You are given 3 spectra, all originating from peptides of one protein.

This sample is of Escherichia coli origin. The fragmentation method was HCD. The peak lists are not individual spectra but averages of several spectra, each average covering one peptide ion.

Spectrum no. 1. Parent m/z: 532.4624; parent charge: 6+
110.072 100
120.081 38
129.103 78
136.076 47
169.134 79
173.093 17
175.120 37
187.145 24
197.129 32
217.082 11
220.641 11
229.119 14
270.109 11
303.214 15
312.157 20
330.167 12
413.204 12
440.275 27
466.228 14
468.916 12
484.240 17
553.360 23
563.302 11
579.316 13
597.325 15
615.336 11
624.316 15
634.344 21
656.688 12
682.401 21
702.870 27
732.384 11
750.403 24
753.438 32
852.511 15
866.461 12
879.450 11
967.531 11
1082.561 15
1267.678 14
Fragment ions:
y_1 +R 175.120
y_2 +K 303.214
y_3 +H 440.275
y_3^2 220.641
y_4 +L 553.360
y_5 +E 682.401
y_6 +A 753.438
y_7 +V 852.511
y_8 +D 967.531
y_9 +D 1082.561
y_11 +GK 1267.678
y_11^2 634.344
y_12^2 +H 702.870
y_12^3 468.916
y_15^2 +DLV 866.461
y_17^3 +HV 656.688
b_2 +LD 229.119
b_3 +T 330.167
b_6 +ITA 615.336
b_3-H2O 312.157
b_6-H2O 597.325
internal-PV-CO 169.134
internal-TA 173.093
internal-PV 197.129
internal-DT 217.082
immonium H 110.072
Likeliest peptide: LDTITALPVQGLHVDLVHGKDDVAELHKR - 0.99

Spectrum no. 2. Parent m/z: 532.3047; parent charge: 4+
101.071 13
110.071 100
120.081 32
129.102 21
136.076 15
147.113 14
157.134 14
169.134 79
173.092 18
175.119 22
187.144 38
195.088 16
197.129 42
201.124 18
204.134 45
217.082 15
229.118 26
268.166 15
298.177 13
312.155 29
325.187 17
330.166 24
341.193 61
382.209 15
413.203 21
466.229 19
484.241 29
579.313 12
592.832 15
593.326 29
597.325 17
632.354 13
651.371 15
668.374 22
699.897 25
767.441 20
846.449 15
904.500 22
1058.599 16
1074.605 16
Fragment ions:
y_1 +K 147.113
y_2 +G 204.134
y_3 +H 341.193
y_6 +DLV 668.374
y_7 +V 767.441
y_8 +H 904.500
y_10 +GL 1074.605
y_12^2 +VQ 651.371
y_13^2 +P 699.897
b_2 +LD 229.118
b_3 +T 330.166
y_1-H2O 129.102
y_11-H2O^2 592.832
y_11-NH3^2 593.326
b_3-H2O 312.155
b_6-H2O 597.325
a_2 201.124
internal-PV-CO 169.134
internal-TA 173.092
internal-HG 195.088
internal-PV 197.129
internal-DT 217.082
internal-PVQ 325.187
internal-PVQG 382.209
internal-PVQGLH 632.354
immonium Q 101.071
immonium H 110.071
Likeliest peptide: LDTITALPVQGLHVDLVHGK - 0.99

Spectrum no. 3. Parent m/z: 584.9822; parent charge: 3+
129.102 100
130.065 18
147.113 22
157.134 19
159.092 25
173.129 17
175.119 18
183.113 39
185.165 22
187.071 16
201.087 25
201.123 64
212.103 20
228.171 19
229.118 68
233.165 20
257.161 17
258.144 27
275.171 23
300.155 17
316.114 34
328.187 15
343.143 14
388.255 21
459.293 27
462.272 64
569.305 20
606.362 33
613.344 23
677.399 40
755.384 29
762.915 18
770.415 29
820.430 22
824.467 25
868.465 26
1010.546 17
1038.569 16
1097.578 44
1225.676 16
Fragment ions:
y_1 +K 147.113
y_2 +Q 275.171
y_3 +L 388.255
y_4 +A 459.293
y_5 +F 606.362
y_6 +A 677.399
y_7 +F 824.467
y_8 +W 1010.546
y_9 +S 1097.578
y_10 +K 1225.676
y_10^2 613.344
y_13^2 +AEV 762.915
y_14^2 +D 820.430
b_2 +LD 229.118
b_3 +A 300.155
y_1-H2O 129.102
y_2-H2O 257.161
y_2-NH3 258.144
a_2 201.123
internal-DA 187.071
internal-AE 201.087
internal-VK 228.171
internal-DAE 316.114
immonium W 159.092
Likeliest peptide: LDAEVKSWFAFALQK - 0.99

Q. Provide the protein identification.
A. 5-methyltetrahydropteroyltriglutamate--homocysteine methyltransferase (metE, P25665).

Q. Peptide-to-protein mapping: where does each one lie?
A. LDTITALPVQGLHVDLVHGK (251-270), LDTITALPVQGLHVDLVHGKDDVAELHKR (251-279), LDAEVKSWFAFALQK (338-352).

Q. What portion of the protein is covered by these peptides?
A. In residues: 44 of 753, or 6%.